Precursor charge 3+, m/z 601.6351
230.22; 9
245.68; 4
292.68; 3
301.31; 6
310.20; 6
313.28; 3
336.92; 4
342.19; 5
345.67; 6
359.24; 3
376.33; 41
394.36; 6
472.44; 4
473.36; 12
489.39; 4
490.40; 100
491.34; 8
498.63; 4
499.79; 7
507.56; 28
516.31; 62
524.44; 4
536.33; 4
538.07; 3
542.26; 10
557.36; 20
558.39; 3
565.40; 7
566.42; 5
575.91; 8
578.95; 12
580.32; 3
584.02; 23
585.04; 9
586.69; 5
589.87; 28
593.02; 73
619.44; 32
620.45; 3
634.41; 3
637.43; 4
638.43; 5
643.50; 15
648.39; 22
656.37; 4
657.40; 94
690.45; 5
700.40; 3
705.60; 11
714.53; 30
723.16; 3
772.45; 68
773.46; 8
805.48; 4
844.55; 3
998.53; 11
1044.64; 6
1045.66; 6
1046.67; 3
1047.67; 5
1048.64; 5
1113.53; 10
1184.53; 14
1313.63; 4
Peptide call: LTWHAYPEDAENK(+229.16) - confident
Mods: a TMT 6/10/11-plex tag on K13 | Precursor error: -0.2 ppm | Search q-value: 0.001 | Protein match: Chromobox protein homolog 5 (CBX5, P45973)
Matched peaks: 245.68 y2++, 310.20 y3++, 376.33 y1, 472.44 y2-H2O, 473.36 y2-NH3, 490.40 y2, 491.34 y2 isotope, 499.79 b8++, 507.56 y7-H2O++, 516.31 y7++, 557.36 b9++, 584.02 b10-H2O++, 593.02 b10++, 619.44 y3, 620.45 y3 isotope, 648.39 b11-H2O++, 657.40 b11++, 690.45 y4, 705.60 b12-H2O++, 714.53 b12++, 772.45 b6, 773.46 b6 isotope, 805.48 y5, 998.53 b8, 1113.53 b9, 1184.53 b10, 1313.63 b11

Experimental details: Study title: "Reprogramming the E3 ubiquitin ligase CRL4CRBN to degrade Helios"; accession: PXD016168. This one is from Homo sapiens. Sample conditions: run type: fraction series; strain: Jurkat; material: cells; health: T-cell acute lymphoblastic leukemia cell line; time: 4 hours; tmt channels: vehicle (DMSO) x3, ALV1 1 µM, ALV2 1 µM; fraction: 12. Digest: trypsin. For these measurements the instrument was Orbitrap Fusion Lumos and fragmentation was done by CID. MS2 resolution: low (0.5 m/z tolerance).